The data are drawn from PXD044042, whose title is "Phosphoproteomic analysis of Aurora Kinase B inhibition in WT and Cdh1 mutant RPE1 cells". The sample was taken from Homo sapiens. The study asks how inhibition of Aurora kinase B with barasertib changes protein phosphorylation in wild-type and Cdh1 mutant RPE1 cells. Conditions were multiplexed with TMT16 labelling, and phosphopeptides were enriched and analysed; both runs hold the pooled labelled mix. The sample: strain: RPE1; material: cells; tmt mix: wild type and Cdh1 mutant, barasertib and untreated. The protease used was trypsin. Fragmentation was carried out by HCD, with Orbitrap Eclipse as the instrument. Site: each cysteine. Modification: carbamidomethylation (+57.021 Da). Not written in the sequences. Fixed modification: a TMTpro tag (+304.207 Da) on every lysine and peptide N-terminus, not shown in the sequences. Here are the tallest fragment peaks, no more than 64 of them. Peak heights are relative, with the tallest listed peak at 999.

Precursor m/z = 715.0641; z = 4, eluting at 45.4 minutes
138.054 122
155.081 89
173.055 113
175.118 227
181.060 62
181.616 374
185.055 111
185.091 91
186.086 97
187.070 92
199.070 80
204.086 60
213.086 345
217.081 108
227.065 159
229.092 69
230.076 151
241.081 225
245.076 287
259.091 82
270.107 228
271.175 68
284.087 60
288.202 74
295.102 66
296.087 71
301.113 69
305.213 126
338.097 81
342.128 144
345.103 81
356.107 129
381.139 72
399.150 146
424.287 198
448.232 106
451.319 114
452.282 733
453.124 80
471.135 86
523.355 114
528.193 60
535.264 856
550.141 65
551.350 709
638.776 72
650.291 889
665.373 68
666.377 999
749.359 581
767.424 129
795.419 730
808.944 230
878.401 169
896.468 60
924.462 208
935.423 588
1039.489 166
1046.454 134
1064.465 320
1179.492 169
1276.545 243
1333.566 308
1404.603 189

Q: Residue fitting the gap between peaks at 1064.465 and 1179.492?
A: The step is 115.027; aspartate (D) has residue mass 115.027 and matches it.

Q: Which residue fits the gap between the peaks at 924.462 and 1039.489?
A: Spacing 115.027 -> aspartate (D), residue mass 115.027.

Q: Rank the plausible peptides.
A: {"FVDEEDGGDGQAGPDEGEVDSCLR": "confident"}

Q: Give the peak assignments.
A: 666.377 = b3 | 650.291 = y5 | 535.264 = y4 | 452.282 = b1 | 795.419 = b4 | 551.350 = b2 | 935.423 = y8 | 749.359 = y6 | 213.086 = internal PD | 1064.465 = y9 | 1333.566 = y12 | 245.076 = internal DE | 1276.545 = y11 | 270.107 = internal GPD | 175.118 = y1 | 241.081 = internal EE-H2O | 924.462 = b5 | 424.287 = a1 | 1404.603 = y13 | 1179.492 = y10 | 878.401 = y7 | 1039.489 = b6 | 227.065 = internal DE-H2O | 230.076 = internal DGG | 399.150 = internal GPDE | 342.128 = internal PDE | 1046.454 = y9-H2O | 767.424 = a4 | 305.213 = cleaved tag | 523.355 = a2 | 173.055 = internal DG | 217.081 = internal DE-CO | 448.232 = y3 | 186.086 = internal GQ | 187.070 = internal EG | 185.091 = internal PD-CO | 155.081 = internal GP | 259.091 = internal EE | 345.103 = internal DGGD | 288.202 = y2 | 638.776 = y11²⁺ | 301.113 = internal DGQ | 271.175 = y2-NH3 | 528.193 = internal PDEGE | 896.468 = a5

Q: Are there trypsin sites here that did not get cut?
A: No, none.

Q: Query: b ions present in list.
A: b1, b2, b3, b4, b5 and b6.

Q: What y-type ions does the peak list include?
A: y1, y2, y3, y4, y5, y6, y7, y8, y9, y10, y11, y12 and y13.

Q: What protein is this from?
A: Actin-related protein 2/3 complex subunit 5 (ARPC5, O15511), residues 24 to 47.